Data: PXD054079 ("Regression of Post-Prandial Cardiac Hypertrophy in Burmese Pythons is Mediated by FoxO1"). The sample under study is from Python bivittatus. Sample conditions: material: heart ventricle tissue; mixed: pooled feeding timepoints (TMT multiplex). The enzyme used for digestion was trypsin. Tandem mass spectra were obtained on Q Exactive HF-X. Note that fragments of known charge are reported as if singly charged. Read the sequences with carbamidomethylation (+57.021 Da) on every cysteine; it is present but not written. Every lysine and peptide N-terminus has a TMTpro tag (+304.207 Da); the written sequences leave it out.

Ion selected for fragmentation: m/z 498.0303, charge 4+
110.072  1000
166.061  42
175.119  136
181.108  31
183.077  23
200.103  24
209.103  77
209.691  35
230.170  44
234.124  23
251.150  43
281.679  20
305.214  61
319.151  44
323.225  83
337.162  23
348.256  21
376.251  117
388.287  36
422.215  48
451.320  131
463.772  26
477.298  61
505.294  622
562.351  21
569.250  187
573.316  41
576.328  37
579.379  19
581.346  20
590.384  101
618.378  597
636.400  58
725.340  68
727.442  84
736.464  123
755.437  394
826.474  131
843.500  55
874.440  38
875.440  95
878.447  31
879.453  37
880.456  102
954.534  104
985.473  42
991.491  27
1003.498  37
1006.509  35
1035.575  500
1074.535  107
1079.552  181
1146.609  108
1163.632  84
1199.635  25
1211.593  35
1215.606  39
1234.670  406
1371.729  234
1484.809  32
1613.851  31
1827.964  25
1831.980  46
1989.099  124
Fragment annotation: immonium H (110.072) | y1+ (175.119) | internal HA-CO (181.108) | internal AQ (200.103) | internal HA (209.103) | internal IH (251.150) | whole tag (305.214) | internal HAQ (337.162) | a1+ (348.256) | b1+ (376.251) | a2+ (477.298) | b2+ (505.294) | internal KE (562.351) | y7-H2O++ (573.316) | a3+ (590.384) | b3+ (618.378) | a4+ (727.442) | y3+ (736.464) | b4+ (755.437) | b5+ (826.474) | b6+ (954.534) | y6+ (1035.575) | y7-NH3+ (1146.609) | y7+ (1163.632) | y8+ (1234.670) | y9+ (1371.729) | y10+ (1484.809) | y11+ (1613.851) | p+ (1989.099)
Candidates:
  AEIHAQPSDKER 0.99
Calculated monoisotopic mass: 1988.0936 Da
Mass error: -0.8 ppm
Matched intensity: 74%
Bonds covered: 8 of 11
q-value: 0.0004
Protein: Integrin alpha-6 isoform X1 (ITGA6, A0A9F2QYY5)
Protein positions: 1053-1064
Stretches of unproven order: P7-D9, K10-E11